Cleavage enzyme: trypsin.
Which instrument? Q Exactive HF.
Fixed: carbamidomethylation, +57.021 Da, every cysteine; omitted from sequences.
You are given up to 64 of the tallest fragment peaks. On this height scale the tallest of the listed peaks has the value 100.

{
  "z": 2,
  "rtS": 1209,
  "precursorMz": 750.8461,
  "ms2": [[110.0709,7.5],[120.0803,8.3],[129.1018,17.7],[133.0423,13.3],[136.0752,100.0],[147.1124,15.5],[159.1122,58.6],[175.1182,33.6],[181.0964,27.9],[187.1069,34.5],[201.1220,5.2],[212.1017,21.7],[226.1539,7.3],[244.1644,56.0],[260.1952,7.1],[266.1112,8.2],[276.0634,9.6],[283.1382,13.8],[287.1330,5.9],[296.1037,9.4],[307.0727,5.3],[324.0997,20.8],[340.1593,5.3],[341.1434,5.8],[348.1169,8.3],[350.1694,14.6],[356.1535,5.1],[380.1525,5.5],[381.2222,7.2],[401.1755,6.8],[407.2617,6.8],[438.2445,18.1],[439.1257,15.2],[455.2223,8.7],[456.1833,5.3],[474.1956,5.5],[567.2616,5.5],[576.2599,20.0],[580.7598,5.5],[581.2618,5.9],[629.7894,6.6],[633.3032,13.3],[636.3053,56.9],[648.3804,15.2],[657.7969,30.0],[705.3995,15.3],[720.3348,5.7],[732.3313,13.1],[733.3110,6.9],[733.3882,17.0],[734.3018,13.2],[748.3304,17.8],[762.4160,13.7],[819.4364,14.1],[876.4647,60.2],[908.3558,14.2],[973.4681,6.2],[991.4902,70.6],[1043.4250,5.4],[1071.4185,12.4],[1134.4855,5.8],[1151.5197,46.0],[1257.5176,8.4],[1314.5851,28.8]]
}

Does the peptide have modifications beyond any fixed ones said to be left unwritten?
None.

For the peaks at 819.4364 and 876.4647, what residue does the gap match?
The spacing comes out at 57.0283. That corresponds to glycine (G), residue mass 57.0215.

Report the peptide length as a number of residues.
The peptide has 15 residues.

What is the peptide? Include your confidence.
SVYCDGGGGPLGHPK [99%]

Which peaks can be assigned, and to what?
imm(H) = 110.0709, y1-H2O = 129.1018, imm(C(cam)) = 133.0423, imm(Y) = 136.0752, y1 = 147.1124, a2 = 159.1122, b2 = 187.1069, int. GGP = 212.1017, y2-H2O = 226.1539, y2 = 244.1644, int. CD = 276.0634, int. YC-CO = 296.1037, int. YC = 324.0997, b3 = 350.1694, y3 = 381.2222, y4 = 438.2445, int. YCD = 439.1257, y12-H2O(2+) = 567.2616, y12(2+) = 576.2599, y6 = 648.3804, y13(2+) = 657.7969, y7 = 705.3995, y8 = 762.4160, y9 = 819.4364, y10 = 876.4647, y11 = 991.4902, y12-NH3 = 1134.4855, y12 = 1151.5197, b13 = 1257.5176, y13 = 1314.5851

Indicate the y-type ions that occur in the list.
y1, y2, y3, y4, y6, y7, y8, y9, y10, y11, y12 and y13.

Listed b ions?
b2, b3 and b13.

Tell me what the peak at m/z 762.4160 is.
The peak at m/z 762.4160 belongs to y8, i.e. the last 8 residues (GGPLGHPK), charge 1+.

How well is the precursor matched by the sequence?
Using the theoretical m/z of 750.8486, one obtains an error of -3.4 ppm.